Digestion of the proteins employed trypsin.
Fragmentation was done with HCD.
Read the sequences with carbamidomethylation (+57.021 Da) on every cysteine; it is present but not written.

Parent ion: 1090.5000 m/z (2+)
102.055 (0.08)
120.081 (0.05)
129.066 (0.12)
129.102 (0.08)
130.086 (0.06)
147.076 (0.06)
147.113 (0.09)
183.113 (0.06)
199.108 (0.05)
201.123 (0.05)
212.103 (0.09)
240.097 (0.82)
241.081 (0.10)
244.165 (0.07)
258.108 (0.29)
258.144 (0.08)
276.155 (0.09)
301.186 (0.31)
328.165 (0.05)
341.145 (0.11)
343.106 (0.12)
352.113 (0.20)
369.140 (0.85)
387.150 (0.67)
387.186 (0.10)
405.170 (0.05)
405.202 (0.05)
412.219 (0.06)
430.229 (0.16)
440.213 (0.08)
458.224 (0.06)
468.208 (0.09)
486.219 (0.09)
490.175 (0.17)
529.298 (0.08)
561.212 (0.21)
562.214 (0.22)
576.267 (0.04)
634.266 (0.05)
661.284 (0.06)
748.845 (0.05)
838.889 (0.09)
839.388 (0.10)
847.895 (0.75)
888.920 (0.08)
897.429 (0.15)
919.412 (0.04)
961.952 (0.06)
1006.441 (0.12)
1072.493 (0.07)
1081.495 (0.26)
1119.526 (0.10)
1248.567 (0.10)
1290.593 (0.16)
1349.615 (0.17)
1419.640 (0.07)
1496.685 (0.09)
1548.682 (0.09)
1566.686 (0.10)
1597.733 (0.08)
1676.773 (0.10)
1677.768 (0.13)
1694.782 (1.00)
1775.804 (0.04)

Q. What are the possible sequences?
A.
1) EQEVPTFTELSRENDEEK: 99%

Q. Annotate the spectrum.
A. y1+ (147.113) | y2+ (276.155) | y5+ (634.266) | y7+ (919.412) | y8+ (1006.441) | y9+ (1119.526) | y10+ (1248.567) | y11+ (1349.615) | y12+ (1496.685) | y12++ (748.845) | y13+ (1597.733) | y14+ (1694.782) | y14++ (847.895) | y15++ (897.429) | y16++ (961.952) | b2+ (258.108) | b3+ (387.150) | b4+ (486.219) | b15+ (1775.804) | y1-H2O+ (129.102) | y1-NH3+ (130.086) | y2-H2O+ (258.144) | y3-H2O+ (387.186) | y14-H2O+ (1676.773) | y14-NH3+ (1677.768) | y14-H2O++ (838.889) | y14-NH3++ (839.388) | y15-NH3++ (888.920) | b2-H2O+ (240.097) | b2-NH3+ (241.081) | b3-H2O+ (369.140) | b4-H2O+ (468.208) | a1+ (102.055) | a4+ (458.224) | precursor-H2O++ (1081.495) | LS-H2O internal (183.113) | PT internal (199.108) | LS internal (201.123) | PTFTE internal (576.267) | immonium F (120.081)

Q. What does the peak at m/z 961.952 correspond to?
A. m/z 961.952 = y16++; the last 16 residues (EVPTFTELSRENDEEK), charge 2+.

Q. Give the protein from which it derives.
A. DNA/RNA-binding protein KIN17 (KIN, O60870), residues 185 to 202.

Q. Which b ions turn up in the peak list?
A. b2, b3, b4 and b15.